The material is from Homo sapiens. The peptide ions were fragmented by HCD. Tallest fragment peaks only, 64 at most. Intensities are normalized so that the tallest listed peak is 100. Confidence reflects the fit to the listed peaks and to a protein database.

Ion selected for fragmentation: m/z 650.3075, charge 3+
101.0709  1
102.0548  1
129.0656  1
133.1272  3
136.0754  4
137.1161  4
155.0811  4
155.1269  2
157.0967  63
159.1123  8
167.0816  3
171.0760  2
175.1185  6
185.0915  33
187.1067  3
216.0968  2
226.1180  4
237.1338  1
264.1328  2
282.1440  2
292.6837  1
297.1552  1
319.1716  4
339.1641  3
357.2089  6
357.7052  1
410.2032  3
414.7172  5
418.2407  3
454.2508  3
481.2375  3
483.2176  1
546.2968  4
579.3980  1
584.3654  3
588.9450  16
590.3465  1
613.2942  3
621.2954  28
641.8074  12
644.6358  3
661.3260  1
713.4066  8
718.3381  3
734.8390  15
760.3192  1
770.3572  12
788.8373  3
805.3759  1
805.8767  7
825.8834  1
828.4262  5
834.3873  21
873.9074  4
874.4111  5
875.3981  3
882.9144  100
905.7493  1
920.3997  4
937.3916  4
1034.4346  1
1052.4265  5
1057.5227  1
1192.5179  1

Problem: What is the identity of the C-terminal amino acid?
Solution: Arginine, written R.

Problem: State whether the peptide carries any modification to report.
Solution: No, none to report.

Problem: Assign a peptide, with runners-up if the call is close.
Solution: SPPGAAGEGPGGADDEGPVRR
Est. probability: 0.99

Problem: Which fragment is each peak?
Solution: 175.1185 y1+, 584.3654 y5+, 292.6837 y5++, 713.4066 y6+, 357.2089 y6++, 828.4262 y7+, 414.7172 y7++, 613.2942 y12++, 641.8074 y13++, 734.8390 y15++, 770.3572 y16++, 805.8767 y17++, 834.3873 y18++, 882.9144 y19++, 588.9450 y19+++, 621.2954 y20+++, 185.0915 b2+, 282.1440 b3+, 339.1641 b4+, 410.2032 b5+, 481.2375 b6+, 873.9074 y19-H2O++, 167.0816 b2-H2O+, 264.1328 b3-H2O+, 157.0967 a2+, 644.6358 parent-NH3+++, 101.0709 int. GA-CO, 129.0656 int. GA, 155.0811 int. PG, 226.1180 int. PGA, 297.1552 int. PGAA, 483.2176 int. PGAAGE, 102.0548 immonium E, 874.4111 y19-H2O++ isotope